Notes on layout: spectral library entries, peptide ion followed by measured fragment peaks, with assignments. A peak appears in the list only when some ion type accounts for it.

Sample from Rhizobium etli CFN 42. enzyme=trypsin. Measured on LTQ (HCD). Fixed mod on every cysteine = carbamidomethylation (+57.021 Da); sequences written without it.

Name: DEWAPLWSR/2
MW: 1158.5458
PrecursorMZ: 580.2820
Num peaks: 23
159.093 50 imm(W)
175.120 9 y1
183.150 2 internal PL-CO
211.145 2 internal PL
217.083 14 a2
230.130 6 internal WA-CO
245.078 15 b2
258.125 5 internal WA
262.152 4 y2
329.689 14 y5(2+)
413.148 3 b3-H2O
431.158 15 b3
431.205 1 y3-NH3
448.233 6 y3
502.196 8 b4
514.259 3 y8-NH3(2+)
561.317 4 y4
571.280 16 precursor-H2O(2+)
641.343 3 y5-NH3
658.370 100 y5
712.388 1 y6-NH3
729.408 43 y6
915.488 26 y7
ID confidence: 0.99

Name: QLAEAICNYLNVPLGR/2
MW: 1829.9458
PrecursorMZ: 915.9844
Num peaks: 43
175.120 9 y1
197.130 10 internal VP
201.088 13 internal AE
214.156 22 a2
224.141 7 b2-H2O
225.125 3 b2-NH3
232.142 8 y2
242.151 18 b2
268.167 6 internal PLG
272.126 14 internal AEA
295.178 5 b3-H2O
296.162 11 b3-NH3
313.189 18 b3
314.173 3 internal LAE
385.210 6 internal LAEA
424.222 10 b4-H2O
425.204 13 b4-NH3
425.250 3 y4-NH3
438.147 3 internal CNY
442.232 5 b4
442.280 100 y4
495.259 7 b5-H2O
496.242 16 b5-NH3
513.270 12 b5
541.349 15 y5
608.343 3 b6-H2O
609.328 5 b6-NH3
626.354 4 b6
655.393 19 y6
768.477 21 y7
786.393 4 b7
906.980 27 precursor-H2O(2+)
931.547 13 y8
1045.590 24 y9
1046.471 6 b9-NH3
1188.592 7 y10-NH3
1205.617 80 y10
1318.702 37 y11
1371.679 3 b12-H2O
1372.673 8 b12-NH3
1389.740 30 y12
1518.792 22 y13
1589.820 24 y14
ID confidence: 0.99

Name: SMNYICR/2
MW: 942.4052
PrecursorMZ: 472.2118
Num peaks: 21
136.076 1 imm(Y)
175.120 10 y1
191.086 53 a2
219.081 13 b2
246.092 3 internal MN
250.120 8 internal NY-CO
278.115 4 internal NY
318.125 8 y2-NH3
333.124 6 b3
335.151 15 y2
391.198 2 internal NYI
431.209 2 y3-NH3
448.236 26 y3
468.191 1 a4
496.189 1 b4
594.273 1 y4-NH3
611.299 31 y4
708.316 20 y5-NH3
725.343 100 y5
839.356 3 y6-NH3
856.382 2 y6
ID confidence: 0.99

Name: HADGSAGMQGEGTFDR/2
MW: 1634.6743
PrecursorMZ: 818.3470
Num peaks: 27
110.072 49 imm(H)
175.120 42 y1
181.109 30 a2
209.104 100 b2
306.122 21 b3-H2O
324.131 21 b3
381.154 7 b4
468.185 11 b5
521.214 11 b11(2+)
539.220 11 b6
595.285 20 y5
596.243 5 b7
727.284 8 b8
781.348 20 y7
809.341 37 precursor-H2O(2+)
809.841 46 precursor-NH3(2+)
909.407 18 y8
1040.450 10 y9
1041.417 9 b11
1097.473 51 y10
1168.509 26 y11
1255.540 14 y12
1312.563 65 y13
1410.570 10 y14-NH3
1427.593 100 y14
1461.573 13 b15
1498.628 53 y15
ID confidence: 0.99

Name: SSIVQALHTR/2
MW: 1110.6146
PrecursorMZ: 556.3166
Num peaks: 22
110.072 9 imm(H)
147.077 5 a2
175.072 8 b2
175.120 23 y1
270.146 57 b3-H2O
276.168 17 y2
288.157 29 b3
354.694 9 y6-NH3(2+)
363.208 7 y6(2+)
387.226 12 b4
412.743 22 y7(2+)
413.223 18 y3
469.284 11 y8(2+)
526.312 25 y4
547.313 8 precursor-H2O(2+)
547.814 10 precursor-H2O(2+) iso1
597.349 51 y5
708.382 11 y6-NH3
725.409 100 y6
807.452 6 y7-NH3
824.478 76 y7
937.565 12 y8
ID confidence: 0.99